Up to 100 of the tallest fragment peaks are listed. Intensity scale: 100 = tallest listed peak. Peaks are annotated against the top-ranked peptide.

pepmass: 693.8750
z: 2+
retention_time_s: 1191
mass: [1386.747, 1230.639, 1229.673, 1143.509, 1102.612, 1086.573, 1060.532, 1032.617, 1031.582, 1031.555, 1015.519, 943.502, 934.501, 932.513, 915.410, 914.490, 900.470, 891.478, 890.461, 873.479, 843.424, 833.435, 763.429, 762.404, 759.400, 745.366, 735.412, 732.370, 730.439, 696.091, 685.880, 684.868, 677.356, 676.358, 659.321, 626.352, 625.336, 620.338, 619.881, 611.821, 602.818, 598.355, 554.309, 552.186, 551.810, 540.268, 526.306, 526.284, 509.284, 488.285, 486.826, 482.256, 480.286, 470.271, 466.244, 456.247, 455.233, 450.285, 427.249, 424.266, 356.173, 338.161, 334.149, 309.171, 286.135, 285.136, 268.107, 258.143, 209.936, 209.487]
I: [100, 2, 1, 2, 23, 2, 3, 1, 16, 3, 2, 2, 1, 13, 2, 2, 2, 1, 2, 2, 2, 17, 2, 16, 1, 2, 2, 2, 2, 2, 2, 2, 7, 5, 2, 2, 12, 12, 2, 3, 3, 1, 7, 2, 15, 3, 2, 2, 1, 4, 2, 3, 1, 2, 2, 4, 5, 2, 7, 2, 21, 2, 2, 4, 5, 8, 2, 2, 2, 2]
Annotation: y4 (488.285) | y7 (833.435) | y8 (932.513) | y9 (1031.582) | y10 (1102.612) | y10 2+ (551.810) | y11 2+ (620.338) | b2 (285.136) | b3 (356.173) | b4 (455.233) | b5 (554.309) | b6 (625.336) | b7 (762.404) | y4-H2O (470.271) | y6-NH3 (745.366) | y8-H2O (914.490) | y11-NH3 2+ (611.821) | b3-H2O (338.161) | a4 (427.249) | precursor-H2O 2+ (684.868) | precursor (1386.747)
Proposed peptide: FHAVVAHHDVVR
Reliability: 0.99
PTMs: none
Elemental formula: C63H95N21O15
Theoretical neutral mass: 1385.7317 Da
Precursor error: +2.7 ppm
Cleavages seen: 8 of 11
Protein: Phosphatase/phosphohexomutase family protein (CCNA_02181, A0A0H3C8E9)
Protein's organism: Caulobacter vibrioides
Measured neutral mass: 1385.735 Da

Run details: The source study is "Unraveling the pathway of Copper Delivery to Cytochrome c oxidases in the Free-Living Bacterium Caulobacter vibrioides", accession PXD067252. Sample species: Caulobacter vibrioides NA1000. Conditions of this sample: strain: NA1000; material: whole cells. The digesting enzyme was trypsin. Measured on timsTOF Pro.